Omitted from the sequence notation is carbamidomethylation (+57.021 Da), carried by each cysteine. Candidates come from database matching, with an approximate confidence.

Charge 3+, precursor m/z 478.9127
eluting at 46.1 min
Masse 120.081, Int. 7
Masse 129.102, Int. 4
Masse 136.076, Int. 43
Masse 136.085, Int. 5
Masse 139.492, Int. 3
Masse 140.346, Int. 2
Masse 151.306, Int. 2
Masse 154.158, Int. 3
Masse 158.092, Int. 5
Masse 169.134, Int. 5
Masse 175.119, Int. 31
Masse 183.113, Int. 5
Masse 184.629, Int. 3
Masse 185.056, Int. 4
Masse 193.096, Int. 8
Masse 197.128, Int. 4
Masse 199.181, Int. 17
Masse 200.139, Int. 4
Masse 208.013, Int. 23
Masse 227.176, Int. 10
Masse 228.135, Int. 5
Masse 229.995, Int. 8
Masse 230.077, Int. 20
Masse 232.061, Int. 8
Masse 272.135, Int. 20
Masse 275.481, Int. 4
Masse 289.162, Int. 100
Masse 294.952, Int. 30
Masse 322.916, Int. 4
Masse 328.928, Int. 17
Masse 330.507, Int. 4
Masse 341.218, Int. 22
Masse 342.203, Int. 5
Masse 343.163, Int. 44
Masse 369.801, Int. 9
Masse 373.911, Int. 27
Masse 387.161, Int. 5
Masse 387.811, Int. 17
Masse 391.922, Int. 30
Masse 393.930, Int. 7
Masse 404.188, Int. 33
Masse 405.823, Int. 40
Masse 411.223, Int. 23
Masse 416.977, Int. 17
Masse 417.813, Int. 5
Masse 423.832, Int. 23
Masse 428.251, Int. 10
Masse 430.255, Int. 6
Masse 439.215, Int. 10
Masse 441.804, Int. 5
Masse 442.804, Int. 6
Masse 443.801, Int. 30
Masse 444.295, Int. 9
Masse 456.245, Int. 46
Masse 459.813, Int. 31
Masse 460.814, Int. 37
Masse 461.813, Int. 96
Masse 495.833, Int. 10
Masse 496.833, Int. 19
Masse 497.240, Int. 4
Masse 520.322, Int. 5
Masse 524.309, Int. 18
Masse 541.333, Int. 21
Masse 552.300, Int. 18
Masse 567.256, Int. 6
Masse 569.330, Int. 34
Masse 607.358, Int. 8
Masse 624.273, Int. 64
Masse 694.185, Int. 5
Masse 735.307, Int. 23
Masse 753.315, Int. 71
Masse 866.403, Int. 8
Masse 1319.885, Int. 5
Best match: ILDNLLEGYDNR
Estimated confidence: 99%
Close rivals: n/a
Modifications: none; Elemental formula: C62H99N17O22; Protein: Gamma-aminobutyric acid receptor subunit alpha-6 (GABRA6, Q16445); Protein's organism: Homo sapiens; Neutral mass: 1433.716 Da; Order not fixed by the main ion series: none
Fragment annotation:
imm. Y: 136.076
y1-NH3: 158.092
y1: 175.119
a2: 199.181
internal NL-CO: 200.139
b2: 227.176
internal NL: 228.135
internal DN: 230.077
y2-NH3: 272.135
y2: 289.162
internal NLL: 341.218
b3: 342.203
internal LDN: 343.163
y3-NH3: 387.161
y3: 404.188
a4: 428.251
b4-NH3: 439.215
b4: 456.245
a5: 541.333
b5-NH3: 552.300
y4: 567.256
b5: 569.330
y5: 624.273
y6-H2O: 735.307
y6: 753.315
y7: 866.403

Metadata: Sample: Homo sapiens. Proteins were cut into peptides with trypsin. Fragmentation was carried out by HCD.